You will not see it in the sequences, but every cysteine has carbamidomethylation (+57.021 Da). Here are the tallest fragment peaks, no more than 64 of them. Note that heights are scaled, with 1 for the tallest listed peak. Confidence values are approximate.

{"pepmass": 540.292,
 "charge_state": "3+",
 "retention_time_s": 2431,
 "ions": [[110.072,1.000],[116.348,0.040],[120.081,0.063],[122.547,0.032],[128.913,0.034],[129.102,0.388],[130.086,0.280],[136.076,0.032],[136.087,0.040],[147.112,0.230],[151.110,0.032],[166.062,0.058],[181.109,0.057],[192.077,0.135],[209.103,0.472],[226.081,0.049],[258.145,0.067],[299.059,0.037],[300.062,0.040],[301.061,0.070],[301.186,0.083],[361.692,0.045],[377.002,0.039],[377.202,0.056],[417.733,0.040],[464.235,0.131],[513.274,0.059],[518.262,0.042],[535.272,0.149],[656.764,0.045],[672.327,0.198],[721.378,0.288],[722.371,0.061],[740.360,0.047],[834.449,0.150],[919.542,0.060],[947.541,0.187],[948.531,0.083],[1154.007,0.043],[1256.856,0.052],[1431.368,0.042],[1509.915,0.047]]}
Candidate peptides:
  AHIRQDLIHASTEK, secure, 99%
Theoretical neutral mass: 1617.8587 Da; Share of listed intensity explained: 75%; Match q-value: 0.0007
Marked peaks:
110.072 → imm(H)
129.102 → y1-H2O
130.086 → y1-NH3
147.112 → y1
181.109 → a2
209.103 → b2
258.145 → y2-H2O
377.202 → y3
417.733 → b7(2+)
464.235 → y4
513.274 → internal IRQD
535.272 → y5
672.327 → y6
721.378 → b6
834.449 → b7
919.542 → a8
947.541 → b8

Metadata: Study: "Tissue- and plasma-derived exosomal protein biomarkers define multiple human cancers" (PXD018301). Species listed for the study: Homo sapiens and Mus musculus. Conditions of this sample: strain: Pan02 (pancreatic cancer cell line); material: exosomes from cell culture supernatant; extract: sequential ultracentrifugation, tryptic digest. The peptides come from proteins digested with trypsin. The spectra were recorded with HCD fragmentation.